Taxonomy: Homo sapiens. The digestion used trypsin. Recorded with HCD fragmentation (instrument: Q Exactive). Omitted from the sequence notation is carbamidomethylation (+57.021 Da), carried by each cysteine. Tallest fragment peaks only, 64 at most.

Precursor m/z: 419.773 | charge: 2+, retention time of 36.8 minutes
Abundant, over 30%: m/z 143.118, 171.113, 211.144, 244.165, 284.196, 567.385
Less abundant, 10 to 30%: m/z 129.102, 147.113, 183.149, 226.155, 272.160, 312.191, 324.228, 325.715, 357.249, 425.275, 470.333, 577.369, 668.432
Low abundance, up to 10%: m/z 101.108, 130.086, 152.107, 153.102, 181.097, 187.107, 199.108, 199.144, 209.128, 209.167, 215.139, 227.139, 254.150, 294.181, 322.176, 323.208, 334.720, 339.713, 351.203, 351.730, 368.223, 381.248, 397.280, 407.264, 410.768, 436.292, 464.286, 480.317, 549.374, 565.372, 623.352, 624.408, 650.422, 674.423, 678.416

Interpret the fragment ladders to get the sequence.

Taking the precursor at m/z 419.773 with its charge of 2+, we get a neutral mass of 837.531 Da.

y ladder (C-terminus first), start = water + proton (19.018):
y1 147.113: +128.095 = K
y2 244.165: +97.052 = P
y3 357.249: +113.084 = L/I
y4 470.333: +113.084 = L/I
y5 567.385: +97.052 = P
y6 668.432: +101.047 = T
What is left from the last y ion to MH+: 170.11 = a gap consistent with A + V, or G + L/I

Series: b; read from: N-terminus; start: a proton (1.007):
b2 171.113: +170.106 = a gap consistent with A + V, or G + L/I
b3 272.160: +101.047 = T

These singly charged ions give only part of the sequence: (170.106 Da)TPLLPK. Each L may be isoleucine.

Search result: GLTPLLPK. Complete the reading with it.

170.106 Da is GL, whose residues add up to 170.106.
The peptide's calculated mass is 837.532 Da.

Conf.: 99%
Assignments: {"imm K": 101.108, "y1-H2O": 129.102, "y1-NH3": 130.086, "a2": 143.118, "y1": 147.113, "b2-H2O": 153.102, "b2": 171.113, "internal TP-H2O": 181.097, "internal PL-CO": 183.149, "internal TP": 199.108, "internal PL": 211.144, "internal LT": 215.139, "y2-H2O": 226.155, "y2-NH3": 227.139, "y2": 244.165, "b3-H2O": 254.150, "b3": 272.160, "y5++": 284.196, "internal LTP-H2O": 294.181, "internal LTP": 312.191, "internal PLL": 324.228, "y6-H2O++": 325.715, "y6++": 334.720, "b4-H2O": 351.203, "y3": 357.249, "precursor-H2O++": 410.768, "internal LTPL": 425.275, "b5-H2O": 464.286, "y4": 470.333, "y5": 567.385, "b6-H2O": 577.369, "y6-H2O": 650.422, "y6": 668.432, "b7-H2O": 674.423}